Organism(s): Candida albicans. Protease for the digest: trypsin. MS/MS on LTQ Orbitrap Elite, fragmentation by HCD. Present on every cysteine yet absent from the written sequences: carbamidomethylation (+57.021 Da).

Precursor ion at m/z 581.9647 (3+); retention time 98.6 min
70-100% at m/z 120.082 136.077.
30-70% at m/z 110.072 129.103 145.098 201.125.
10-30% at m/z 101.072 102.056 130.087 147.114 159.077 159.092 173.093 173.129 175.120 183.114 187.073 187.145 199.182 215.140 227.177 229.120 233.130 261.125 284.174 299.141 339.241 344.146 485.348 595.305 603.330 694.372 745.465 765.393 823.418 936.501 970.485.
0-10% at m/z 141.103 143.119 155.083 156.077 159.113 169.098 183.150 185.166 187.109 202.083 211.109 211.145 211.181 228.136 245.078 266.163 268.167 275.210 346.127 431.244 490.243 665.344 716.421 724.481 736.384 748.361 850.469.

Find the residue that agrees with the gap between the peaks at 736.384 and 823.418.
The gap amounts to 87.034; the matching residue is serine (S) at residue mass 87.032.

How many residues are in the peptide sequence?
The peptide is 16 residues long.

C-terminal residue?
Lysine (K)

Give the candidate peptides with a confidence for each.
1) TATSNLSVFSAAYFHK: 99%

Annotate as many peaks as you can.
- y1, 147.114
- y2, 284.174
- y3, 431.244
- y5, 665.344
- y6, 736.384
- y7, 823.418
- y8, 970.485
- b2, 173.093
- y1-H2O, 129.103
- y1-NH3, 130.087
- y2-H2O, 266.163
- b2-H2O, 155.083
- a2, 145.098
- internal-SA, 159.077
- internal-SV-CO, 159.113
- internal-SV-H2O, 169.098
- internal-LS-CO, 173.129
- internal-LS-H2O, 183.114
- internal-SV, 187.109
- internal-LS, 201.125
- internal-SN, 202.083
- internal-NL, 228.136
- imm(H), 110.072
- imm(F), 120.082
- imm(Y), 136.077

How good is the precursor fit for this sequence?
m/z calculated: 581.9615. Resulting error: +5.4 ppm.

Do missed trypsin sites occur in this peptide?
Missed cleavages: none.